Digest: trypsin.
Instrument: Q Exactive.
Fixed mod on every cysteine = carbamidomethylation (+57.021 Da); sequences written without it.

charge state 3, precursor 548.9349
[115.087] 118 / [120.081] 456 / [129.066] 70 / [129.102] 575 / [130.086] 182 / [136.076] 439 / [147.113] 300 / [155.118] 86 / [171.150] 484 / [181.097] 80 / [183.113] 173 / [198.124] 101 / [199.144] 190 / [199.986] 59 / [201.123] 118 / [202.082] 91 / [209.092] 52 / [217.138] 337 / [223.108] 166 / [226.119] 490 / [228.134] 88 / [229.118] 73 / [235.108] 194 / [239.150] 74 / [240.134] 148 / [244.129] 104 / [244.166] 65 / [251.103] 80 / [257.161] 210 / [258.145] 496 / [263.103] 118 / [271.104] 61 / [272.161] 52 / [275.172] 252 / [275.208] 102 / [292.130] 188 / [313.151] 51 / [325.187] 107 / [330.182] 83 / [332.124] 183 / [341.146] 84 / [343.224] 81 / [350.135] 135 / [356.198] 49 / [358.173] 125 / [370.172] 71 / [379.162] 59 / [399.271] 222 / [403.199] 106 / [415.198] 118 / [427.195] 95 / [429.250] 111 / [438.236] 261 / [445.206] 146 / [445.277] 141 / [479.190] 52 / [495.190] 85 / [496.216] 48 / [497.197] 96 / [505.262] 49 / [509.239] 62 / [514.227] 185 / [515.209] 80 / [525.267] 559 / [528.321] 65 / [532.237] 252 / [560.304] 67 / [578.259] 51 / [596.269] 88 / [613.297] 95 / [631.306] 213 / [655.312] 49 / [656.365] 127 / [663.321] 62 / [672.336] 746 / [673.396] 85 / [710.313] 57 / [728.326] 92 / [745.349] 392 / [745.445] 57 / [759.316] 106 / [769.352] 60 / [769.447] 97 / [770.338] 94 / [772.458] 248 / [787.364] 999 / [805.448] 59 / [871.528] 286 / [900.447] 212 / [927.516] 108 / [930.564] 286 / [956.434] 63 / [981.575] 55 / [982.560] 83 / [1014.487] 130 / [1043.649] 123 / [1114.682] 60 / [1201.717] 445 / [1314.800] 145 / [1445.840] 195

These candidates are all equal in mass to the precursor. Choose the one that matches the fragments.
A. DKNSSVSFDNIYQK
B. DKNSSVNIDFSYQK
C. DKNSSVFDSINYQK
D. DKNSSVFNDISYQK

B, peptide DKNSSVNIDFSYQK. b and y ions matched to peaks: 10 for A, 15 for B, 10 for C and 11 for D.

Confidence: secure
Interpreted peaks: 147.11 y(1)+ | 275.17 y(2)+ | 438.24 y(3)+ | 525.27 y(4)+ | 672.34 y(5)+ | 787.36 y(6)+ | 900.45 y(7)+ | 1014.49 y(8)+ | 244.13 b(2)+ | 358.17 b(3)+ | 445.21 b(4)+ | 223.11 b(4)++ | 532.24 b(5)+ | 631.31 b(6)+ | 745.35 b(7)+ | 129.10 y(1)-H2O+ | 130.09 y(1)-NH3+ | 257.16 y(2)-H2O+ | 258.15 y(2)-NH3+ | 655.31 y(5)-NH3+ | 769.35 y(6)-H2O+ | 770.34 y(6)-NH3+ | 226.12 b(2)-H2O+ | 341.15 b(3)-NH3+ | 427.20 b(4)-H2O+ | 514.23 b(5)-H2O+ | 515.21 b(5)-NH3+ | 613.30 b(6)-H2O+ | 728.33 b(7)-NH3+ | 956.43 b(9)-NH3+ | 201.12 int. ID-CO | 202.08 int. NS | 228.13 int. NI | 229.12 int. ID | 235.11 int. FS | 251.10 int. SY | 263.10 int. DF | 292.13 int. YQ | 332.12 int. DFS-H2O | 350.14 int. DFS | 379.16 int. SYQ | 120.08 immonium F | 136.08 immonium Y